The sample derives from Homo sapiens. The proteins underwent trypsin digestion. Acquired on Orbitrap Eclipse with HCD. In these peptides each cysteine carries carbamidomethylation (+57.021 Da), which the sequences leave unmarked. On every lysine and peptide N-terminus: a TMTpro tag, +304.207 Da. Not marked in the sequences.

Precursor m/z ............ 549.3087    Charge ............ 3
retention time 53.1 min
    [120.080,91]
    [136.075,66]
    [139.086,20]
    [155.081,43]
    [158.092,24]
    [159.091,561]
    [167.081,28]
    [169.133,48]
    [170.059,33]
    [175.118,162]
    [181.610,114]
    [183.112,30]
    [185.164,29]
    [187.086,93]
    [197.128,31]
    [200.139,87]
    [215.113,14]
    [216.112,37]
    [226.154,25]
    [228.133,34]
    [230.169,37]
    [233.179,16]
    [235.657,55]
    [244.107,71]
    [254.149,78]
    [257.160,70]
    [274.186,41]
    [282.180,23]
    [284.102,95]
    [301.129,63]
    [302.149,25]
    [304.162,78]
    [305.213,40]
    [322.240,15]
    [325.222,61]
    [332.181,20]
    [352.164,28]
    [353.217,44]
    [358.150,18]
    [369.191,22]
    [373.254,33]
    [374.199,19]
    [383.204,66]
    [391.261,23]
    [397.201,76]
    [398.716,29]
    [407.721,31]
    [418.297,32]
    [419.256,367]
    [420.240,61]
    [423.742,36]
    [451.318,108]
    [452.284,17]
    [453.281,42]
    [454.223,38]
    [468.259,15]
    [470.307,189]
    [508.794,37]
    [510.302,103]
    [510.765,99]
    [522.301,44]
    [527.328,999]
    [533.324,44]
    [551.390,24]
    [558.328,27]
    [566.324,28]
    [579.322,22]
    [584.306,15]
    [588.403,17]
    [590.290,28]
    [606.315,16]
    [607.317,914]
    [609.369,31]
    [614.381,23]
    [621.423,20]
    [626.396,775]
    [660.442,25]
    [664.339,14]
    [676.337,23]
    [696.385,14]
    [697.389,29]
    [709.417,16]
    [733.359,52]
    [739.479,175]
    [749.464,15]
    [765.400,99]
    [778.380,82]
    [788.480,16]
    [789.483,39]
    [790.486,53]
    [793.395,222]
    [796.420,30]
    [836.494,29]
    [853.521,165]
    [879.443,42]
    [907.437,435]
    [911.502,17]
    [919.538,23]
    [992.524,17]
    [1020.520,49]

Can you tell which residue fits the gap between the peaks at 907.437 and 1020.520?
Delta = 113.083; match: leucine or isoleucine (L/I) (residue mass 113.084).

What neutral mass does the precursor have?
By the relation M = (m/z − 1.00728) × 3, M is 1644.904 Da.

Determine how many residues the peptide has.
12 amino acid residues.

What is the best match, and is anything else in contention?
{"NMGWNLVGPVVR": "99%"}

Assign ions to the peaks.
155.081 internal-GP
158.092 y_1-NH3
159.091 imm W
169.133 internal-PV-CO
175.118 y_1
197.128 internal-PV
200.139 internal-NL-CO
216.112 internal-GW-CO
228.133 internal-NL
235.657 y_4++
244.107 internal-GW
254.149 internal-VGP
257.160 y_2-NH3
274.186 y_2
301.129 internal-WN
305.213 intact tag
353.217 internal-VGPV
358.150 internal-GWN
373.254 y_3
391.261 a_1
419.256 b_1
453.281 y_4-NH3
470.307 y_4
510.302 y_5-NH3
522.301 a_2
527.328 y_5
579.322 a_3
590.290 b_3-NH3
607.317 b_3
609.369 y_6-NH3
626.396 y_6
739.479 y_7
765.400 a_4
793.395 b_4
836.494 y_8-NH3
853.521 y_8
879.443 a_5
907.437 b_5
992.524 a_6
1020.520 b_6

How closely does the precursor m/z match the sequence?
m/z (calc) = 549.3104; error = -3.2 ppm.

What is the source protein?
Glomulin (GLMN, Q92990), residues 60 to 71.